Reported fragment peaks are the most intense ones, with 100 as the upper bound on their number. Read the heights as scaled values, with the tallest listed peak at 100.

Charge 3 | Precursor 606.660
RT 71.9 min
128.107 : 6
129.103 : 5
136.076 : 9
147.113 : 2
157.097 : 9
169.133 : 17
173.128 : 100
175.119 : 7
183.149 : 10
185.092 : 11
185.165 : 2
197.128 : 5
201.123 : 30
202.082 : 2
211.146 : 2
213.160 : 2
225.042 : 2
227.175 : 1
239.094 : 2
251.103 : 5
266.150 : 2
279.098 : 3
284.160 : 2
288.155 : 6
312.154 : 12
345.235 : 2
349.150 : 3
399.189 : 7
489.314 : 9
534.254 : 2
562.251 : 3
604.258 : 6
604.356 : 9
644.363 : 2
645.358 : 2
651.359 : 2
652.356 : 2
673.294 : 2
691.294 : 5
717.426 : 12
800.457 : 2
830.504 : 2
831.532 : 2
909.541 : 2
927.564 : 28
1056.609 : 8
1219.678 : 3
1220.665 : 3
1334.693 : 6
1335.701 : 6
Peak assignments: 147.113: y1 +K; 489.314: y4 +SVR; 717.426: y6 +LD; 830.504: y7 +I; 927.564: y8 +P; 1056.609: y9 +E; 1219.678: y10 +Y; 1334.693: y11 +D; 201.123: b2 +SL; 288.155: b3 +S; 129.103: y1-H2O; 909.541: y8-H2O; 173.128: a2; 157.097: SP-CO internal; 169.133: PV-CO internal; 183.149: PI-CO internal; 185.092: SP internal; 197.128: PV internal; 211.146: PI internal; 227.175: IL internal; 251.103: DY-CO internal; 266.150: SPV-H2O internal; 279.098: DY internal; 284.160: SPV internal; 312.154: PVD internal; 399.189: SPVD internal; 604.258: PVDYE internal; 136.076: immonium Y; 1335.701: y11 13C
Suggested sequence: SLSPVDYEPILDSVRK (50%); SISPVDYEPILDSVRK (50%)
The sequence fits with Ile and with Leu.
Observed mass: 1816.958 Da

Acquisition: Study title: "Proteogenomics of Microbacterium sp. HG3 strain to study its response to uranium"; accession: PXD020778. Organism of origin: Microbacterium sp. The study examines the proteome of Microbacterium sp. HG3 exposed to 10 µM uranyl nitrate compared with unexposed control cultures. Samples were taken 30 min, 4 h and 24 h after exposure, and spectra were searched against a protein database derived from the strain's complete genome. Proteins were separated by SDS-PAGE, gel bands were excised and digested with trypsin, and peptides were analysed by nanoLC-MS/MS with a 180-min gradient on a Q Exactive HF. Recorded for this sample: strain: HG3. The peptides come from proteins digested with trypsin. Instrument used: Q Exactive HF.